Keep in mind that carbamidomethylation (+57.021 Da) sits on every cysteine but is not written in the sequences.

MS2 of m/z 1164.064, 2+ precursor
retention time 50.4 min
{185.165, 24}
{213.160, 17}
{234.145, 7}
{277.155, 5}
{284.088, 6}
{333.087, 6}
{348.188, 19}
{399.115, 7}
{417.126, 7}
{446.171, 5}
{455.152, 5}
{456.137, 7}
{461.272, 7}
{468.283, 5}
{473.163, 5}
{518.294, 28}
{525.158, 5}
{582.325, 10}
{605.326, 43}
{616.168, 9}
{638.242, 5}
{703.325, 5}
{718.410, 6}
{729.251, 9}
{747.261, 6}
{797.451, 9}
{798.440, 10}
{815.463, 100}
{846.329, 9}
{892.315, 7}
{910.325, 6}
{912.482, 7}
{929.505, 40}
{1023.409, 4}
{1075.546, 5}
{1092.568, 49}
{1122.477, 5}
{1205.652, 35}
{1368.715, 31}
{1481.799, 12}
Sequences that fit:
1. IVEGDDGCLYIYNPLSGLNSK, probability 0.99
Mods: only the fixed ones | Bonds covered: 13 of 20 | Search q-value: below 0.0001 | Residues the ladder does not order: I1-V2, E3-C8, S20-K21
Fragment matches: 185.165 a2; 213.160 b2; 234.145 y2; 277.155 internal-LY; 333.087 internal-DGC; 348.188 y3; 417.126 internal-EGDD; 446.171 internal-DGCL; 461.272 y4; 468.283 internal-PLSGL; 518.294 y5; 582.325 internal-PLSGLN; 605.326 y6; 718.410 y7; 797.451 y8-H2O; 798.440 y8-NH3; 815.463 y8; 846.329 b8; 912.482 y9-NH3; 929.505 y9; 1075.546 y10-NH3; 1092.568 y10; 1122.477 b10; 1205.652 y11; 1368.715 y12; 1481.799 y13

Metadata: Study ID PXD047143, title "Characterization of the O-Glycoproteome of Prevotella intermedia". Species of origin: Prevotella intermedia ATCC 25611 = DSM 20706. Sample conditions: strain: ATCC 25611. Proteins were proteolysed with trypsin. Mass spectrometer used: Orbitrap Fusion Lumos.